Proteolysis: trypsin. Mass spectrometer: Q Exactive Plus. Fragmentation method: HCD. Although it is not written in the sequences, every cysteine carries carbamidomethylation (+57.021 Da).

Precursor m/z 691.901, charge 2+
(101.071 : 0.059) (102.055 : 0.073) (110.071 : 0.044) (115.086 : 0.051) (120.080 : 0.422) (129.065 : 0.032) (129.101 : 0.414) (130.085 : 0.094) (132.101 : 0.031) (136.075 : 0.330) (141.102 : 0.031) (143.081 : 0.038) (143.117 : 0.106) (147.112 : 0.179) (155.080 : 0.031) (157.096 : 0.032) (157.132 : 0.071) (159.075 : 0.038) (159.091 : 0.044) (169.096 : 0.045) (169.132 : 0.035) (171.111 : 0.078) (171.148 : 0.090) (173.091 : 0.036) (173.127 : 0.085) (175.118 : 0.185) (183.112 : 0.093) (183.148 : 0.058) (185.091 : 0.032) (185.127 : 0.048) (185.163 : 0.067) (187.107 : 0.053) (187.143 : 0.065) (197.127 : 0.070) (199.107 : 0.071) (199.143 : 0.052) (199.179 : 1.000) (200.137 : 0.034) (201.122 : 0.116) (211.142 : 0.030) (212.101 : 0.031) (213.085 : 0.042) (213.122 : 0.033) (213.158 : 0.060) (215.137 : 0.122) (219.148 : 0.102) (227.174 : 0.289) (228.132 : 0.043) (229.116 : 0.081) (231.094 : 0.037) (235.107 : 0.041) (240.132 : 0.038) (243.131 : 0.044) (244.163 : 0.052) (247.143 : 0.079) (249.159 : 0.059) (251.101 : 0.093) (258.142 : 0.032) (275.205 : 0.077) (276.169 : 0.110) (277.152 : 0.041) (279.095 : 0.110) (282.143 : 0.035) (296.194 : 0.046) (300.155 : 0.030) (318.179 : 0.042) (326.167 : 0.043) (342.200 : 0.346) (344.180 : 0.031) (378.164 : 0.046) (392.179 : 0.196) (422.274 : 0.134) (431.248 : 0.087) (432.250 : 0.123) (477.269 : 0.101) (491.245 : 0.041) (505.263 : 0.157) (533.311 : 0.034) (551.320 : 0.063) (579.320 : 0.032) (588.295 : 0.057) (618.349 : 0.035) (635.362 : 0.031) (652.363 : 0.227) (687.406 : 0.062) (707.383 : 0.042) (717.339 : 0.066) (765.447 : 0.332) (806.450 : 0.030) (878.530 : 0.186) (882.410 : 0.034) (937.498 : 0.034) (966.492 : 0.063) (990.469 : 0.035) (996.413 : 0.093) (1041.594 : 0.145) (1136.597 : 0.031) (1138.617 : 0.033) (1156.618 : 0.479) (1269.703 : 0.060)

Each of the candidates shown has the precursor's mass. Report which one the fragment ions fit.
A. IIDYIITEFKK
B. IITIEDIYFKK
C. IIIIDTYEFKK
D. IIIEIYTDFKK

IIDYIITEFKK, choice A. Count the b and y ions that match: 14 for A, 7 for B, 8 for C and 7 for D.

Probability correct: 99%
Identified fragments:
- 199.18: a_2
- 1156.62: y_9
- 120.08: imm(F)
- 129.10: y_1-H2O
- 342.20: b_3
- 765.45: y_6
- 136.08: imm(Y)
- 227.17: b_2
- 652.36: y_5
- 392.18: internal IDY
- 878.53: y_7
- 147.11: y_1
- 505.26: b_4
- 1041.59: y_8
- 422.27: y_3
- 215.14: internal IT
- 201.12: internal ID-CO
- 276.17: internal FK
- 279.10: internal DY
- 477.27: a_4
- 130.09: y_1-NH3
- 251.10: internal DY-CO
- 229.12: internal ID
- 275.21: y_2
- 102.06: imm(E)
- 197.13: internal IT-H2O
- 187.14: internal IT-CO
- 551.32: y_4
- 1269.70: y_10
- 249.16: internal YI-CO
- 378.16: internal TEF
- 326.17: internal ITE-H2O
- 277.15: internal YI
- 491.25: internal ITEF
- 618.35: b_5
- 533.31: y_4-H2O
- 1138.62: y_9-H2O
- 344.18: internal ITE